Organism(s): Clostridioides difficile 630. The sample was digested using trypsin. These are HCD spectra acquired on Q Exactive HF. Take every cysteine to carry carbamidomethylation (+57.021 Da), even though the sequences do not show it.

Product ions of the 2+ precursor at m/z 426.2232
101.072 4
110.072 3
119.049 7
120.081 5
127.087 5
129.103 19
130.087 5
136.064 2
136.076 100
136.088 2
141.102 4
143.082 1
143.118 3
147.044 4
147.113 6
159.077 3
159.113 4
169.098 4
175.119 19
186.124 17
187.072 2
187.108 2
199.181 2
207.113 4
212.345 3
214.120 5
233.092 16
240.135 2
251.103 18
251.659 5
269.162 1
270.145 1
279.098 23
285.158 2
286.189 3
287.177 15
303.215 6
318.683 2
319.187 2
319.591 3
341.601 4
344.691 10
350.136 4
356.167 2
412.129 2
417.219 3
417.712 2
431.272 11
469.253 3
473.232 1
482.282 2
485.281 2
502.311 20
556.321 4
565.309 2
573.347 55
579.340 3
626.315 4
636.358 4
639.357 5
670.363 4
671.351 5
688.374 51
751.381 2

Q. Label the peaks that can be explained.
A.
m/z 136.076: imm(Y)
m/z 573.347: y5
m/z 688.374: y6
m/z 279.098: b2
m/z 502.311: y4
m/z 175.119: y1
m/z 251.103: a2
m/z 287.177: y5^2
m/z 431.272: y3
m/z 344.691: y6^2
m/z 303.215: y2
m/z 671.351: y6-17
m/z 251.659: y4^2
m/z 350.136: b3
m/z 556.321: y5-17
m/z 101.072: imm(Q)
m/z 670.363: y6-18
m/z 159.077: int. DA-28
m/z 417.219: p-18^2
m/z 286.189: y2-17
m/z 187.072: int. DA
m/z 485.281: y4-17
m/z 417.712: p-17^2
m/z 143.082: int. AA

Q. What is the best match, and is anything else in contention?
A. YDAAQKR
Confidence in the match: 99%